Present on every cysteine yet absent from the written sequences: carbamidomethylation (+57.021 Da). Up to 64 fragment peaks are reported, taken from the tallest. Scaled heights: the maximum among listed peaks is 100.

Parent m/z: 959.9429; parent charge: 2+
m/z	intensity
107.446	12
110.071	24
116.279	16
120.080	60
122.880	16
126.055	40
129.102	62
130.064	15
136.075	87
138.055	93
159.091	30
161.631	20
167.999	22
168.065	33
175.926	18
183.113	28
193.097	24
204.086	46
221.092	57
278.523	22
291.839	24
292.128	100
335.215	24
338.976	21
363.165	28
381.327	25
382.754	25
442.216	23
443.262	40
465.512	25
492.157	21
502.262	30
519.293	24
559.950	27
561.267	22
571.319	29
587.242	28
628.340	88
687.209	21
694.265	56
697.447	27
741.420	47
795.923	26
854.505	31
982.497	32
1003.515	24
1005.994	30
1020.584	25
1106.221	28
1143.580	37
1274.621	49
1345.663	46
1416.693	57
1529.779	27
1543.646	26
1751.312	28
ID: GYALAAMCEILGGALS[Phospho]GGK, probability 0.99
Modifications: phosphorylation on S16
Chemical formula: C79H132N21O28PS2
Monoisotopic mass: 1917.8730 Da
Error: -0.9 ppm
Bond coverage: 2 of 18
Measured neutral mass: 1917.871 Da
Peak annotations: 129.102 is y1-H2O | 136.075 is immonium Y | 193.097 is a2 | 221.092 is b2 | 292.128 is b3 | 443.262 is y5-H3PO4 | 492.157 is internal-AMCE | 571.319 is y7-H3PO4 | 628.340 is y8-H3PO4 | 741.420 is y9-H3PO4 | 854.505 is y10-H3PO4 | 1143.580 is y12-H3PO4 | 1274.621 is y13-H3PO4 | 1345.663 is y14-H3PO4 | 1416.693 is y15-H3PO4 | 1529.779 is y16-H3PO4

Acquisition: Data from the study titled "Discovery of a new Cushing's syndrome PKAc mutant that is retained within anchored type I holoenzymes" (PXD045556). The study's record names Escherichia coli and Homo sapiens. Conditions of this sample: material: purified recombinant PKA catalytic subunit; genotype: PKAc W196G; method: nano-LC C18, Orbitrap Fusion, HCD DDA.